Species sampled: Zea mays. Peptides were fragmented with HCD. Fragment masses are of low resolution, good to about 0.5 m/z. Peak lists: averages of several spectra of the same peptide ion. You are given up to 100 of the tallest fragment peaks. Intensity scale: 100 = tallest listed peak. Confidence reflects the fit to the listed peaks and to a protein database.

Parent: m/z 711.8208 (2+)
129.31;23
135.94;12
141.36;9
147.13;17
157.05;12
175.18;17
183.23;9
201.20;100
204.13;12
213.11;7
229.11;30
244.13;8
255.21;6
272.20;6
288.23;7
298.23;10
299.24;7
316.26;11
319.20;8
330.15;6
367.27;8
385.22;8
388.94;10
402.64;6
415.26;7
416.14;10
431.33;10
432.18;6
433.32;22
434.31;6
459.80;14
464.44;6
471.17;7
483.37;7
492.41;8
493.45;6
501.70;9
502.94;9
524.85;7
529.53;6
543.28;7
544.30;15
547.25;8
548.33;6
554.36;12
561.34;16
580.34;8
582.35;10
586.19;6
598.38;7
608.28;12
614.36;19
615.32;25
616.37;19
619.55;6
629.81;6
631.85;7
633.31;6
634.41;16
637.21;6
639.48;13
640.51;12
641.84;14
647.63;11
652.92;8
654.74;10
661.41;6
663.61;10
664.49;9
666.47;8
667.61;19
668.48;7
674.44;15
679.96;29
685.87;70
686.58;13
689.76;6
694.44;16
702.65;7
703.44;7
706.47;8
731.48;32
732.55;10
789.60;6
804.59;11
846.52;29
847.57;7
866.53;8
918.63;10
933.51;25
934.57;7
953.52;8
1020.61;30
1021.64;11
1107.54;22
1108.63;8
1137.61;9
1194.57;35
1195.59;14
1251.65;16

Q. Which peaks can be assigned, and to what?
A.
y1 +K	147.13
y2 +G	204.13
y3 +D	319.20
y4 +N	433.32
y5 +Q	561.34
y6 +L	674.44
y7 +G	731.48
y8 +D	846.52
y9 +S	933.51
y10 +S	1020.61
y11 +S	1107.54
y11²⁺	554.36
y12 +S	1194.57
b2 +DL	229.11
b3 +S	316.26
y4-H2O	415.26
y5-H2O	543.28
y5-NH3	544.30
b3-H2O	298.23
b4-H2O	385.22
a2	201.20
a3	288.23
y4 isotope	434.31
y7 isotope	732.55
y8 isotope	847.57
y9 isotope	934.57
y10 isotope	1021.64
y11 isotope	1108.63
y12 isotope	1195.59

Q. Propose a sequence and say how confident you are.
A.
  DLSSSSDGLQNDGK (99%)

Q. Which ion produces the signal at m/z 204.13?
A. The m/z 204.13 peak is y2, meaning the last 2 residues (GK), charge 1+.

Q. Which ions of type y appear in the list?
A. y1, y2, y3, y4, y5, y6, y7, y8, y9, y10, y11 and y12.

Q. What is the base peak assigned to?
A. m/z 201.20: a2, the first 2 residues (DL), charge 1+, minus CO.